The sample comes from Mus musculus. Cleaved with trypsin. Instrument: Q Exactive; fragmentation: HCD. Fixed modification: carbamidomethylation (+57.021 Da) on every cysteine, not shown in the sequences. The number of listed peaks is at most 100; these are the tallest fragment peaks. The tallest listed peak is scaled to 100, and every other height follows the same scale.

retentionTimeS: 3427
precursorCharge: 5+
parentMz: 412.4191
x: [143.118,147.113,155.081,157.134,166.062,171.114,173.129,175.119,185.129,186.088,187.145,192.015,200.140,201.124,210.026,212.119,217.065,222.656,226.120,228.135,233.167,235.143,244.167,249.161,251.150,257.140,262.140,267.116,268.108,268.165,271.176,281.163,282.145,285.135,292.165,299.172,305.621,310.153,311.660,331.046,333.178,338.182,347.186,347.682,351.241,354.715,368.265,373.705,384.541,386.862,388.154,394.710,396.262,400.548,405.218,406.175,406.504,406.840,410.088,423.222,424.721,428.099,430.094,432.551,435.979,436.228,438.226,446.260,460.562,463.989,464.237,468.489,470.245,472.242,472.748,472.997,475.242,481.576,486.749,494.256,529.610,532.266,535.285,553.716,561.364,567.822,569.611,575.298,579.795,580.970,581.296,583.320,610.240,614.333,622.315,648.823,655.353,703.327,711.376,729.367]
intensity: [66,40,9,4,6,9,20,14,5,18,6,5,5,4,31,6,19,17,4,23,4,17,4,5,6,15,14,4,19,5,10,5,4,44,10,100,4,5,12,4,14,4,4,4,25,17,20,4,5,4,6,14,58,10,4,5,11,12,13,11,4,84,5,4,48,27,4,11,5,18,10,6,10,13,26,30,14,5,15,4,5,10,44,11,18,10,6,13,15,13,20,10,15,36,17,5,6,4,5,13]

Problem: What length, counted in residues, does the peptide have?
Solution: Residues: 18.

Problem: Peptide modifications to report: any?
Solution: No, none.

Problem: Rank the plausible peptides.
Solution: GLFHGLARQETHQHLADK
Conf.: confident, 99%
Next best: none

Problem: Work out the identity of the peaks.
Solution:
  147.11 y_1
  262.14 y_2
  333.18 y_3
  446.26 y_4
  583.32 y_5
  292.17 y_5 2+
  711.38 y_6
  424.72 y_7 2+
  475.24 y_8 2+
  535.29 y_14 3+
  580.97 y_15 3+
  171.11 b_2
  347.19 y_6-H2O 2+
  347.68 y_6-NH3 2+
  494.26 b_5-H2O
  729.37 b_13-H2O 2+
  143.12 a_2

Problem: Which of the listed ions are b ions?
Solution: b2.